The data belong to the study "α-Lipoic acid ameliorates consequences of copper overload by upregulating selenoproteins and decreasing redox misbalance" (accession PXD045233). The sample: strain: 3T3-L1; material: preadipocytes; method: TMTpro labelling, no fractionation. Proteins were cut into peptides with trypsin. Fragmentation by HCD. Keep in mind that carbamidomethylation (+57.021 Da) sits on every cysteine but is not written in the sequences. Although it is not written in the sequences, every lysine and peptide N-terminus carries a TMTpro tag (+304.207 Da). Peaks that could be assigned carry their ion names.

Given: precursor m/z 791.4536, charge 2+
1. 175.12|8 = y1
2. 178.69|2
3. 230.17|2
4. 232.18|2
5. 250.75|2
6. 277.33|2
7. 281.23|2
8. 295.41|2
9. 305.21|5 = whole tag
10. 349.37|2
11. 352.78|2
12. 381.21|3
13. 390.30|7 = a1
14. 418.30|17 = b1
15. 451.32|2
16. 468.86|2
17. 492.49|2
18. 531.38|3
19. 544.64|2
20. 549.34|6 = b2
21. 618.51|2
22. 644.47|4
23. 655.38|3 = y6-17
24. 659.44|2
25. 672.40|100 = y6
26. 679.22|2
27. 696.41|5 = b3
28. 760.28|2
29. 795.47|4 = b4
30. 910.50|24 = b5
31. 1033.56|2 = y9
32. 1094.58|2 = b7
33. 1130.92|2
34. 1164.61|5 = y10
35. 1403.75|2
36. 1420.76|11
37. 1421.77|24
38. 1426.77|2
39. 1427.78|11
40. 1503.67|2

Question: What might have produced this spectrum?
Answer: IMFVDPSLTVR - high, 99%

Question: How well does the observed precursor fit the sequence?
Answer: Since the calculated m/z is 791.4533, the error works out to +0.4 ppm.

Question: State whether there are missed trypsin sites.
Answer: There are none.